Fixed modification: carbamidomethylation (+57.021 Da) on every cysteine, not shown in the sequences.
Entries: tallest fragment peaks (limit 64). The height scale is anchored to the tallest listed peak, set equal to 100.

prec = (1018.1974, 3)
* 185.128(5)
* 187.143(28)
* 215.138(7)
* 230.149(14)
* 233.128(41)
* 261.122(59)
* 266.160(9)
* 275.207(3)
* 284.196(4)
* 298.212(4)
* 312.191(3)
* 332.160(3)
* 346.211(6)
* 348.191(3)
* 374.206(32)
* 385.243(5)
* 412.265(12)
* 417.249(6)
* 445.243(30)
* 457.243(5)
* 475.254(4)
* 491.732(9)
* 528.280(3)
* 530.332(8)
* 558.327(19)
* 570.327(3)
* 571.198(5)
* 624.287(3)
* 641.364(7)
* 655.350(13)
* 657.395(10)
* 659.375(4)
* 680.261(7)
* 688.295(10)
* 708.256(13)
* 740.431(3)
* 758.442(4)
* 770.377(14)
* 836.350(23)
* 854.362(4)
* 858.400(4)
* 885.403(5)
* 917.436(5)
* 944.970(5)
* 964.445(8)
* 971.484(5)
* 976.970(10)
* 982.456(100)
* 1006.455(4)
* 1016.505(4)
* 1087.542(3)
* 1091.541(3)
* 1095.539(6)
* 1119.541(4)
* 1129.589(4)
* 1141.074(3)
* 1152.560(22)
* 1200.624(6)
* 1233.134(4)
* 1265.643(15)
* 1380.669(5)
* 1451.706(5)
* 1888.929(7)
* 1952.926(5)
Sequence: TLPYIALVTKPGVTM[+15.9949]ADLGIPDDNEHKK
Probability correct: 0.99
Could also be: none close
Mods: oxidation on M15
Formula: C136H222N34O43S
Explained intensity: 83%
Cleavages seen: 19 of 27
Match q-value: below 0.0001
Peak identities:
* 982.456 = y8+
* 261.122 = int PY
* 233.128 = int PY-CO
* 374.206 = int LPY
* 445.243 = int PYIA
* 187.143 = a2+
* 1152.560 = y10+
* 558.327 = int PYIAL
* 1265.643 = y11+
* 230.149 = int TK
* 770.377 = y6+
* 655.350 = y5+
* 708.256 = int PDDNEH
* 412.265 = y3+
* 657.395 = int PYIALV
* 976.970 = y18++
* 491.732 = y8++
* 266.160 = int HK
* 964.445 = y8-H2O+
* 641.364 = b6-H2O+
* 215.138 = b2+
* 1888.929 = y18-CH4SO+
* 1095.539 = y9+
* 571.198 = int PDDNE
* 1380.669 = y12+
* 185.128 = int IA
* 944.970 = y18-CH4SO++
* 1952.926 = y18+
* 457.243 = b4-H2O+
* 885.403 = y7+
* 1451.706 = y13+
* 385.243 = int ALVT
* 298.212 = int IAL
* 475.254 = b4+
* 284.196 = a3+
* 659.375 = b6+
* 1233.134 = y23++
* 348.191 = int YIA
* 312.191 = b3+
* 275.207 = y2+
* 570.327 = b5-H2O+
* 1141.074 = y21++
* 1091.541 = y20++

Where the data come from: organism=Flavobacterium johnsoniae UW101. Experimental condition: strain: UW101; material: soluble fraction; extract: SDS-PAGE gel bands, trypsin digest. The peptides come from proteins digested with trypsin. These spectra were measured on Orbitrap Fusion Lumos.